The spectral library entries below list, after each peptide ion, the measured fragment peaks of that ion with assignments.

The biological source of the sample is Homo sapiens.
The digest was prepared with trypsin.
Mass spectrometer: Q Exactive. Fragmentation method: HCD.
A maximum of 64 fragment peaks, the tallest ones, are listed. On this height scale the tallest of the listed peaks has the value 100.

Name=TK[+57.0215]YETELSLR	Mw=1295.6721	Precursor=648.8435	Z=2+
MZ|Int.|assignment
94.162|2|
96.957|1|
102.055|2|immonium E
112.272|2|
112.280|5|
112.392|3|
127.087|3|
129.102|7|
136.076|3|immonium Y
141.102|13|
143.118|4|
158.093|2|y1-NH3
169.097|16|
175.119|14|y1
186.123|31|
197.091|5|
197.129|2|
198.123|14|
207.113|2|
214.118|1|
214.155|7|
215.139|2|
224.139|7|
225.124|7|
226.120|2|
235.108|2|
242.150|13|
252.134|4|
270.144|65|b2-NH3
287.171|11|b2
288.204|2|y2
293.112|2|internal YE
348.155|2|
375.235|5|y3
377.182|7|
432.227|2|b3-H2O
433.209|2|b3-NH3
450.234|12|b3
488.318|10|y4
506.222|4|
554.254|3|
561.285|2|
579.276|3|b4
598.320|20|y9²⁺
608.269|2|
617.362|7|y5
617.822|1|
626.334|3|
626.835|4|
639.841|7|p-H2O²⁺
718.409|22|y6
809.356|2|
829.436|3|y7-H2O
847.450|34|y7
899.386|3|
992.499|3|y8-H2O
993.489|3|y8-NH3
1010.513|100|y8
1010.704|2|
1141.496|2|
Confidence: 85%

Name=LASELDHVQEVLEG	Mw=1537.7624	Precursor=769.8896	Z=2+
MZ|Int.|assignment
120.081|9|
129.102|6|
136.075|9|
143.118|5|
147.113|5|
157.133|47|a2
173.092|5|
173.128|7|
175.119|15|
185.128|52|b2
185.164|8|internal VL-CO
187.071|100|y2-H2O
197.129|5|
199.071|5|internal SE-H2O
201.123|10|internal LD-CO
205.082|25|y2
213.159|7|internal VL
215.139|27|internal EL-CO
217.082|10|internal SE
229.118|6|internal LD
243.134|53|internal EL
272.159|8|b3
288.117|5|internal ASE
288.202|6|
314.170|6|
318.166|21|y3
357.177|7|internal VQE
383.193|9|b4-H2O
401.203|8|b4
505.245|7|
552.771|11|b10-H2O²⁺
554.769|5|
561.774|28|b10²⁺
588.305|5|
593.308|6|
597.312|17|
602.307|9|b11-H2O²⁺
609.261|12|
611.313|8|b11²⁺
681.323|6|
708.329|14|
722.344|8|
761.351|7|
766.372|14|b7
821.415|14|
865.444|12|b8
938.423|18|
950.458|11|
993.493|12|b9
1009.470|10|
1025.491|5|y9
1037.487|21|
1063.539|5|
1104.531|6|b10-H2O
1108.530|8|
1122.542|39|b10
1150.573|9|
1193.620|5|a11
1203.607|7|b11-H2O
1221.611|48|b11
1279.622|6|
1334.699|14|b12
1336.682|7|
1354.658|5|y12
Confidence: 99%

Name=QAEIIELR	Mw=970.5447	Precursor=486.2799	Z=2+
MZ|Int.|assignment
83.061|3|
84.045|10|immonium E-H2O
86.092|2|
86.097|68|immonium L/I
96.956|6|
101.071|11|a1
101.299|2|
102.055|20|immonium E
108.285|2|
130.050|3|
154.097|21|
155.081|23|
158.092|3|y1-NH3
172.108|13|a2
175.119|17|y1
182.092|23|b2-H2O
183.076|14|b2-NH3
197.129|7|
199.180|3|internal II-CO
200.103|13|b2
227.175|2|internal II
243.132|3|internal EI
265.668|2|y4²⁺
271.176|6|y2-NH3
284.121|2|
288.202|49|y2
311.133|12|b3-H2O
312.118|11|b3-NH3
329.146|8|b3
360.842|2|
379.198|4|
397.207|6|
417.245|41|y3
424.216|9|b4-H2O
425.202|7|b4-NH3
468.267|3|
474.835|2|
477.273|100|p-H2O²⁺
477.342|3|
516.290|2|
530.329|66|y4
643.411|27|y5
666.337|9|b6-H2O
754.443|4|y6-H2O
755.419|2|
772.328|2|
772.454|33|y6
843.484|8|y7
Confidence: 95%